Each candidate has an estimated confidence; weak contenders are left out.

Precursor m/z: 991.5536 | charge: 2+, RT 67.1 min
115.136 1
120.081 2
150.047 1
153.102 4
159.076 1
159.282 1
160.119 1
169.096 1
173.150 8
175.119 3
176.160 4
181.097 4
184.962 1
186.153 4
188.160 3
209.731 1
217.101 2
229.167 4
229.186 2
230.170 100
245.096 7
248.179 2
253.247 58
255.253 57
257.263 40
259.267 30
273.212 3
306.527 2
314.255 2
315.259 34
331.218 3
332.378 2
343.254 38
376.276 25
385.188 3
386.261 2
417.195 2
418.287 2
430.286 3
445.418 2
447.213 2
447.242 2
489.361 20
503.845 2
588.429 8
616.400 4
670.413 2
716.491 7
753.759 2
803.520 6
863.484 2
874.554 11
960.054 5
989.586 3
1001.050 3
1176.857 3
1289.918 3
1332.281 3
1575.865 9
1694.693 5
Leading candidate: [TMT6plex]-LPM[Oxidation]FGTTDASQVLK[TMT6plex] (very high)
Modified residues: a TMT 6/10/11-plex tag on the N-terminus, oxidation on M3 and a TMT 6/10/11-plex tag on K14
Elemental formula: C83[13C]8H150N18[15N]2O26S
Matched intensity: 47%
Observed mass: 1981.093 Da
Residues whose order the peaks leave open: P2-T7
Ion assignments:
cleaved tag: 230.170
b1+: 343.254
a1+: 315.259
y1+: 376.276
y2+: 489.361
y6+: 874.554
y13-CH4SO+: 1575.865
y3+: 588.429
y4+: 716.491
y5+: 803.520
y7+: 989.586
imm(F): 120.081
b4-CH4SO+: 670.413

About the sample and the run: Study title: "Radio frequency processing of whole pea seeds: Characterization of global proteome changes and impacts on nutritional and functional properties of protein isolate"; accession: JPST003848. The biological source of the sample is Lathyrus oleraceus subsp. oleraceus. The sample: material: seed protein isolate. For digestion, trypsin was used. The measurements were made on Q Exactive.